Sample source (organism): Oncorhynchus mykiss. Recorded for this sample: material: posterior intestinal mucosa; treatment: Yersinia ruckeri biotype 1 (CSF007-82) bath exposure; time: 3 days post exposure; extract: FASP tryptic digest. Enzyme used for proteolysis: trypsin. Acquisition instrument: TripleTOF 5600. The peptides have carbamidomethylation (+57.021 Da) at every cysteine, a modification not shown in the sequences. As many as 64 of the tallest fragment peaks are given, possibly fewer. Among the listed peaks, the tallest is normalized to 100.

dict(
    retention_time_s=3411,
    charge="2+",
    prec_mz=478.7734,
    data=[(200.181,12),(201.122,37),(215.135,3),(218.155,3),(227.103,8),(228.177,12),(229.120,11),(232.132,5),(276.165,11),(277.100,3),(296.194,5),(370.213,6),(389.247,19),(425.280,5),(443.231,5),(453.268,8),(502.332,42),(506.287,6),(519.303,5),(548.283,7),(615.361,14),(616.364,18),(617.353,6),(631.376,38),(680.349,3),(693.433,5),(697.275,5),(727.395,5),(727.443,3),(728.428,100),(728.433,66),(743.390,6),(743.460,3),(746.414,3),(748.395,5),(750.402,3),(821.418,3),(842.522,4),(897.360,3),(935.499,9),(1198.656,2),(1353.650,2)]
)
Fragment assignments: y2 = 276.165, y3 = 389.247, y4 = 502.332, y5 = 631.376, y6 = 728.428, b2 = 229.120, a2 = 201.122, int PE = 227.103, int LPEL = 453.268
Proposed peptide: DLPELLTR, 99%
Modifications: none
Calculated mass: 955.5338 Da
Precursor error: -1.7 ppm
Explained intensity: 53%
Cleavages seen: 5 of 7
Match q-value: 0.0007
Measured neutral mass: 955.532 Da